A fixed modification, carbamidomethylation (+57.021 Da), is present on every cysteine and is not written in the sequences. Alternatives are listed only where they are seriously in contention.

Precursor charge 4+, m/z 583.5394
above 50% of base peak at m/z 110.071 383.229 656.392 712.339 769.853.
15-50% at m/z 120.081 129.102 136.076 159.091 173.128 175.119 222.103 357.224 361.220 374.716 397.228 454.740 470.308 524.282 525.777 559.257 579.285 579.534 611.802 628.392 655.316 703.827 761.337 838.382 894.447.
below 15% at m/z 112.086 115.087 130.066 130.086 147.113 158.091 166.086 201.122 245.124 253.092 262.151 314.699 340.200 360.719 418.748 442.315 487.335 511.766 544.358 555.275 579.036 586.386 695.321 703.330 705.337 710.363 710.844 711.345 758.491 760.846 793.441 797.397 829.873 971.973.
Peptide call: SLRLWHDNSGDRPSWYVSR [99%]
Mods: none; Explained intensity: 76%; Precursor neutral mass: 2330.128 Da
Peak labels:
175.119  y1
262.151  y2
361.220  y3
524.282  y4
710.363  y5
797.397  y6
894.447  y7
525.777  y8²⁺
611.802  y10²⁺
655.316  y11²⁺
712.339  y12²⁺
769.853  y13²⁺
838.382  y14²⁺
559.257  y14³⁺
201.122  b2
357.224  b3
470.308  b4
656.392  b5
793.441  b6
397.228  b6²⁺
454.740  b7²⁺
511.766  b8²⁺
555.275  b9²⁺
158.091  y1-NH3
245.124  y2-NH3
703.330  y12-H2O²⁺
703.827  y12-NH3²⁺
760.846  y13-H2O²⁺
761.337  y13-NH3²⁺
829.873  y14-NH3²⁺
340.200  b3-NH3
710.844  b12-NH3²⁺
173.128  a2
442.315  a4
628.392  a5
579.036  p-H2O⁴⁺
579.285  p-NH3⁴⁺
253.092  int. HD
110.071  imm. H
112.086  imm. R-NH3
136.076  imm. Y
159.091  imm. W
579.534  p-NH3⁴⁺ M+1

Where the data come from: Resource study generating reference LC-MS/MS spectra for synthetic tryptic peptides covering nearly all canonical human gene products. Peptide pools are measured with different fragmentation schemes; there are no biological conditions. Experimental condition: run type: standard. Ion dissociation was performed by HCD. No biological sample was used; the peptides were synthesised.